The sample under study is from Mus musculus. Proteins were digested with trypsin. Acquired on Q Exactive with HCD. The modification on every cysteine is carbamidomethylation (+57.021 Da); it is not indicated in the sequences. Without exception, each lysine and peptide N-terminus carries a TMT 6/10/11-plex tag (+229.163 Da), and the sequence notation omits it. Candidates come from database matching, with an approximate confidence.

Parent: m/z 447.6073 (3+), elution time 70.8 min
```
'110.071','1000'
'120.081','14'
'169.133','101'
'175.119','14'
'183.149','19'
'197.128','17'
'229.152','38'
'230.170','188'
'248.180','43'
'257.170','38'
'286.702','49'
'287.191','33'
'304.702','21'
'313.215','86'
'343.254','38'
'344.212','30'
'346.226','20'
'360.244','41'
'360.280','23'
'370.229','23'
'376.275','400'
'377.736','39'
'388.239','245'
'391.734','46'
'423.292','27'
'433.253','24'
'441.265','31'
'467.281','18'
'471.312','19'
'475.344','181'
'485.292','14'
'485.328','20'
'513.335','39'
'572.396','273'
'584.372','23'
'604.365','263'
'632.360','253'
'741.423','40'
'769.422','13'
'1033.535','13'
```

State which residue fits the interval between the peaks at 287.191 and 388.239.
Between the peaks lies a gap of 101.048, matching threonine (T), for which the residue mass is 101.048.

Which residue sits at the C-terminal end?
K = lysine.

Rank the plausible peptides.
  GTPFHPVK - 0.99

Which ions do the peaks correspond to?
y(1) (376.275), y(2) (475.344), y(3) (572.396), y(3)^2 (286.702), b(1) (287.191), b(2) (388.239), b(3) (485.292), b(4) (632.360), b(5) (769.422), b(2)-H2O (370.229), b(3)-H2O (467.281), a(2) (360.244), a(4) (604.365), a(5) (741.423), PV-CO internal (169.133), PV internal (197.128), H immonium (110.071), F immonium (120.081), whole tag (230.170)